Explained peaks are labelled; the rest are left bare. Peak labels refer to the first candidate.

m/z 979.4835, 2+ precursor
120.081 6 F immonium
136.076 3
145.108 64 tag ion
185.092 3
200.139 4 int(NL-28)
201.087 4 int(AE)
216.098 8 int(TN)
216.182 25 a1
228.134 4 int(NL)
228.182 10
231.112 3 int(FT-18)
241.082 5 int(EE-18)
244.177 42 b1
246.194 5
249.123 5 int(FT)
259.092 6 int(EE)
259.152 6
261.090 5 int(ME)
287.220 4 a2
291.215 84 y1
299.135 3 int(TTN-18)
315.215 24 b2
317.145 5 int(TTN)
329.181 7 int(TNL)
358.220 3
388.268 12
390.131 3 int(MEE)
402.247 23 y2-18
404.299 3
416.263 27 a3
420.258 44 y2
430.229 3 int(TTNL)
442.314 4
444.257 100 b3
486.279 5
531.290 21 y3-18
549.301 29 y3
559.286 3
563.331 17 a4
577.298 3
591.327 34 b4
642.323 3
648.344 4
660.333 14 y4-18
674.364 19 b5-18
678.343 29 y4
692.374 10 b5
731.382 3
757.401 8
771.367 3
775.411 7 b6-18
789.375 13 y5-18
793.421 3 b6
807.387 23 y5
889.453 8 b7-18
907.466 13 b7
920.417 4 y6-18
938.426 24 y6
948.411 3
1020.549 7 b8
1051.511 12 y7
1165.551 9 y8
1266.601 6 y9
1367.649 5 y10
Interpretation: [iTRAQ4plex]-VAEFTTNLMEEEEK[iTRAQ4plex] [confident, 99%]
Modified residues: an iTRAQ 4-plex tag on the N-terminus and an iTRAQ 4-plex tag on K14
Matched intensity: 91%
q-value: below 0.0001
Protein match: Myosin-9 (Myh9, Q8VDD5)
Protein positions: 1001-1014
Order not fixed by the main ion series: none

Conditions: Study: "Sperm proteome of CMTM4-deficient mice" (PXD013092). Species sampled: Mus musculus. Recorded for this sample: material: sperm; itraq mix: Cmtm4 knockout and wild type. Digest: trypsin. The data come from Q Exactive.